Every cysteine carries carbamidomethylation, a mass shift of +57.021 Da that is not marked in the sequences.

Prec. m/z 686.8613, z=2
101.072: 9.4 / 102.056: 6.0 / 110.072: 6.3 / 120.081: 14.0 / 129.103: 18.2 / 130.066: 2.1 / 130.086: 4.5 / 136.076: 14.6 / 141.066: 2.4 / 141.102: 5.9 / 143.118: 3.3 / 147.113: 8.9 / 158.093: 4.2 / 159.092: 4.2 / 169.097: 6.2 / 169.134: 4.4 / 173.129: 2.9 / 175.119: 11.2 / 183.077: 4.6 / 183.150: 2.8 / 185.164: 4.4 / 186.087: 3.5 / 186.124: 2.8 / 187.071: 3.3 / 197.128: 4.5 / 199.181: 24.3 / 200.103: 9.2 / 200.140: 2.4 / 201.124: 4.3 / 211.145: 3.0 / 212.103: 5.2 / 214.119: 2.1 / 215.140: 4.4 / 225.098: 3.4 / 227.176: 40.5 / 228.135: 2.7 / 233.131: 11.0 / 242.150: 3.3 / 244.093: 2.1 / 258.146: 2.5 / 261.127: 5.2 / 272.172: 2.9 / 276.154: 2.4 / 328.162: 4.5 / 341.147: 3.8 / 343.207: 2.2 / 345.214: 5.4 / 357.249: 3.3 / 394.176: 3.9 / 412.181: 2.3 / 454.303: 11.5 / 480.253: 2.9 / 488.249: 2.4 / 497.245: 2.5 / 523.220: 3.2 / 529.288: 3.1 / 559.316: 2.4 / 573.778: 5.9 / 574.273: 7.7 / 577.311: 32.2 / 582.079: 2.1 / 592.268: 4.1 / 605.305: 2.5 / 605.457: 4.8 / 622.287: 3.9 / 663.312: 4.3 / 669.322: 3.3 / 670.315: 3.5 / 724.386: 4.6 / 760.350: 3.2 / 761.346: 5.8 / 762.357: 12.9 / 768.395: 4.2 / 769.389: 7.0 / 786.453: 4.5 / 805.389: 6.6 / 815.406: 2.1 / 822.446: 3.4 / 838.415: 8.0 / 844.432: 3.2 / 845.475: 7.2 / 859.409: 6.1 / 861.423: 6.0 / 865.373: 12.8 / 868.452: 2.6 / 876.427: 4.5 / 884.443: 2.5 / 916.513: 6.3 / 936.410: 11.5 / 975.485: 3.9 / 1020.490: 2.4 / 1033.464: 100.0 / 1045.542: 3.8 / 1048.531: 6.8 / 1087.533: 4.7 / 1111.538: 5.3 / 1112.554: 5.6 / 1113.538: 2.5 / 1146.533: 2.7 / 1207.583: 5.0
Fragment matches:
- y1, 147.113
- y3, 394.176
- y4, 523.220
- y5, 622.287
- y8, 865.373
- y9, 936.410
- y10, 1033.464
- y11 2+, 573.778
- b2, 227.176
- y1-H2O, 129.103
- y1-NH3, 130.086
- a2, 199.181
- internal AGA, 200.103
- internal GAD, 244.093
- internal PAGAD, 412.181
- imm(E), 102.056
Rank 1: LLLPAGADVESCK [almost certain, 99%]
PTMs: only the fixed ones | Chemical formula: C59H101N15O20S | Error: +0.9 ppm | Matched intensity: 38% | Backbone bonds with an ion: 8 of 12 | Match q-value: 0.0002 | Measured neutral mass: 1371.708 Da

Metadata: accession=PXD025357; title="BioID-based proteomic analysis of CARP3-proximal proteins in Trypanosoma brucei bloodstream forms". Organism: Trypanosoma brucei. BioID streptavidin enrichment; short SDS-PAGE single band, reduction, alkylation, in-gel trypsin digest; nanoLC C18 108 min gradient on Q Exactive, positive mode, top-12 data-dependent HCD. Conditions of this sample: material: cells; time: bloodstream form. Enzyme: trypsin. The mass spectrometer was Q Exactive. Multiply charged fragments may be listed at their singly charged m/z, since the data were charge-deconvoluted.